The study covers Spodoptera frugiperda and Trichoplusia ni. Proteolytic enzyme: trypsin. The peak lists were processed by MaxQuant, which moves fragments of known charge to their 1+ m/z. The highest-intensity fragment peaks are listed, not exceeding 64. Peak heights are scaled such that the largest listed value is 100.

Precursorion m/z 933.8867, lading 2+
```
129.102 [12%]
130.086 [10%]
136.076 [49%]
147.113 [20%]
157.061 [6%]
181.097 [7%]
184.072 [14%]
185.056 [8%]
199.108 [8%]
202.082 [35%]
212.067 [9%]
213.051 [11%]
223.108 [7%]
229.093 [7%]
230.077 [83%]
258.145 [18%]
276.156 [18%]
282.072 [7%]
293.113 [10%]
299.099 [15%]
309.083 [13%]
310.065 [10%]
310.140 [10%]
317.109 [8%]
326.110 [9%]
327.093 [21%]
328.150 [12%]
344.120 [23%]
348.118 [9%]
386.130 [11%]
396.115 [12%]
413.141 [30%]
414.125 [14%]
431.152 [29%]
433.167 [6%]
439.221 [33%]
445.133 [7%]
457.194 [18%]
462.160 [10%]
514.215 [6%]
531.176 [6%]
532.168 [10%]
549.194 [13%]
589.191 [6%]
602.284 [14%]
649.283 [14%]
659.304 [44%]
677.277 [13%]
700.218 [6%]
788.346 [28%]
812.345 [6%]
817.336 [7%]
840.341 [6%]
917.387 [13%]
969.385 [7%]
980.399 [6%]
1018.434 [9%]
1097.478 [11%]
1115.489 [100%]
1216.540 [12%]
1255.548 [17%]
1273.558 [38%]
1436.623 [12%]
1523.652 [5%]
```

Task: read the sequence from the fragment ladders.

The precursor appears at m/z 933.8867 with charge 2+; its neutral mass is 1865.759 Da.

The y ions, taken from the C-terminus, build up from water plus a proton (19.018):
y1 147.113: +128.095 = K
y2 276.156: +129.043 = E
y3 439.221: +163.065 = Y
y4 602.284: +163.063 = Y
y5 659.304: +57.020 = G
y6 788.346: +129.042 = E
y7 917.387: +129.041 = E
y8 1018.434: +101.047 = T
y9 1115.489: +97.055 = P
y10 1216.540: +101.051 = T
y11 1273.558: +57.018 = G
y12 1436.623: +163.065 = Y
y13 1523.652: +87.029 = S
From: last y ion; to: whole peptide (MH+); difference: 343.11 = an open gap

b fragments, read from the N-terminus, starting with one proton (1.007):
b2 230.077: +229.070 = a gap (could be D + N, in either order)
b3 344.120: +114.043 = N
b4 431.152: +87.032 = S

These steps get as far as (229.070 Da)NSYGTPTEEGYYEK, leaving the gaps open.

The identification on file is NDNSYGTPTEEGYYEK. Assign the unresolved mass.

- ND: calculated 229.070, observed 229.070
The whole peptide comes to 1865.759 Da, against 1865.759 measured.

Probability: 0.99
Identified fragments: 129.102 (y1-H2O), 130.086 (y1-NH3), 136.076 (Y immonium), 147.113 (y1), 181.097 (TP-H2O internal), 199.108 (TP internal), 202.082 (a2), 212.067 (b2-H2O), 213.051 (b2-NH3), 230.077 (b2), 258.145 (y2-H2O), 276.156 (y2), 293.113 (YE internal), 299.099 (DNS-H2O internal), 310.140 (PTE-H2O internal), 317.109 (DNS internal), 326.110 (b3-H2O), 327.093 (b3-NH3), 328.150 (PTE internal), 344.120 (b3), 413.141 (b4-H2O), 414.125 (b4-NH3), 431.152 (b4), 439.221 (y3), 457.194 (PTEE internal), 514.215 (PTEEG internal), 602.284 (y4), 659.304 (y5), 677.277 (PTEEGY internal), 788.346 (y6), 917.387 (y7), 1018.434 (y8), 1097.478 (y9-H2O), 1115.489 (y9), 1216.540 (y10), 1255.548 (y11-H2O), 1273.558 (y11), 1436.623 (y12), 1523.652 (y13)